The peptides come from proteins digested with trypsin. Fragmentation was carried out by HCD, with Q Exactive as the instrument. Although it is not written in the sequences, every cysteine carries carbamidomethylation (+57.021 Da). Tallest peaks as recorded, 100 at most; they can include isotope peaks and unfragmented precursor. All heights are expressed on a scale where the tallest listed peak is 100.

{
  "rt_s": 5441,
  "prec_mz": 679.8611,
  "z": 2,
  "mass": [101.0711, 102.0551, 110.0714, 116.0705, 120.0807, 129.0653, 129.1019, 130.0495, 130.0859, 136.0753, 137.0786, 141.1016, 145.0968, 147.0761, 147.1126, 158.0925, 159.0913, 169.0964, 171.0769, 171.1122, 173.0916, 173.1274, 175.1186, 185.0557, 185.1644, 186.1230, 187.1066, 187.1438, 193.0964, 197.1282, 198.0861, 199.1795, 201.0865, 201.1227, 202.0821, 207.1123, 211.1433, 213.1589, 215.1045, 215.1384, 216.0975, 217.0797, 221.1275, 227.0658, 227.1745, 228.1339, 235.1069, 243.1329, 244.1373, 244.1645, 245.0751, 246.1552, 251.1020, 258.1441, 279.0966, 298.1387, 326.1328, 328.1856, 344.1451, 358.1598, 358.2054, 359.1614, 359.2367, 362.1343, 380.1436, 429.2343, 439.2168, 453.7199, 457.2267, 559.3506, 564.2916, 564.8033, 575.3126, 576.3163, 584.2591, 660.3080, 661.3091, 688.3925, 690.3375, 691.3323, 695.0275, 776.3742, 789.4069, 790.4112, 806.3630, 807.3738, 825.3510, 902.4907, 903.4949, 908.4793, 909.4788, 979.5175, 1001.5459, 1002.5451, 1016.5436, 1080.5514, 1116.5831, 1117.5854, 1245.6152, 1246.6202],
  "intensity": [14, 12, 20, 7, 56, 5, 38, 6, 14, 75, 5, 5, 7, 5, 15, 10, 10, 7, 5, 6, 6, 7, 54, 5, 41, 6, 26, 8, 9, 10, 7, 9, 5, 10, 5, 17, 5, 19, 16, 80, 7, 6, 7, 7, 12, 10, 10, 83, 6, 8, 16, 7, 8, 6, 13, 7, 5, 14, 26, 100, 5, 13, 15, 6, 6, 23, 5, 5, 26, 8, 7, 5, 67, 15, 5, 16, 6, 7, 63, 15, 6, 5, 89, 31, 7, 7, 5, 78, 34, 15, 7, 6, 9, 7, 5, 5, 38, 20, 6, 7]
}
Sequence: IEDVLVDSELAR
Confidence in the match: high
Also possible: none
Modifications: none
Molecular formula: C58H99N15O22
Monoisotopic mass: 1357.7089 Da
Error: -0.9 ppm
Cleavages seen: 10 of 11
Neutral mass: 1357.708 Da
Matched peaks: y_1 = 175.1186, y_2 = 246.1552, y_3 = 359.2367, y_5 = 575.3126, y_6 = 690.3375, y_7 = 789.4069, y_8 = 902.4907, y_10 = 1116.5831, y_11 = 1245.6152, b_2 = 243.1329, b_3 = 358.1598, b_4 = 457.2267, y_1-NH3 = 158.0925, b_4-H2O = 439.2168, a_2 = 215.1384, a_4 = 429.2343, VL-CO internal = 185.1644, VL internal = 213.1589, SE internal = 217.0797, ED-H2O internal = 227.0658, ED internal = 245.0751, EDV-H2O internal = 326.1328, DVL internal = 328.1856, EDV internal = 344.1451, immonium E = 102.0551, b_2 M+1 = 244.1373, b_3 M+1 = 359.1614, y_5 M+1 = 576.3163, y_7 M+1 = 790.4112, y_8 M+1 = 903.4949, y_10 M+1 = 1117.5854, y_11 M+1 = 1246.6202